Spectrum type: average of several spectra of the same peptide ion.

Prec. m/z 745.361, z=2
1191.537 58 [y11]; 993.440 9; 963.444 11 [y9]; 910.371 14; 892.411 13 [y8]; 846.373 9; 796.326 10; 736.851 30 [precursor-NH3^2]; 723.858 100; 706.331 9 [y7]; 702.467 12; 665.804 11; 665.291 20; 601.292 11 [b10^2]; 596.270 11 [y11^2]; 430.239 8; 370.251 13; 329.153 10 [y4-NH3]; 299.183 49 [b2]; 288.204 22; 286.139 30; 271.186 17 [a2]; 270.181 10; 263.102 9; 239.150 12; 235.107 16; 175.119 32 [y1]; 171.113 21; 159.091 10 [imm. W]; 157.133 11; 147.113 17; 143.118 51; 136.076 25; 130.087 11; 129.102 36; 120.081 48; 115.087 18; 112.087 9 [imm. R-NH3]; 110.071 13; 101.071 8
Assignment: VR[Carbamyl]PMAWSC[Carbamidomethyl]LGGGR - 0.99
Mods: carbamylation on R2 and carbamidomethylation on C8; Elemental formula: C62H100N22O17S2; Calculated mass: 1488.7078 Da; Protein: Oxidoreductase YdhF (ydhF, P76187); Residues: 204-216; Organism: Escherichia coli; Order not fixed by the main ion series: V1-R2, P3-M4, S7-G10

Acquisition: Species of origin: Escherichia coli. Precursors were fragmented using HCD.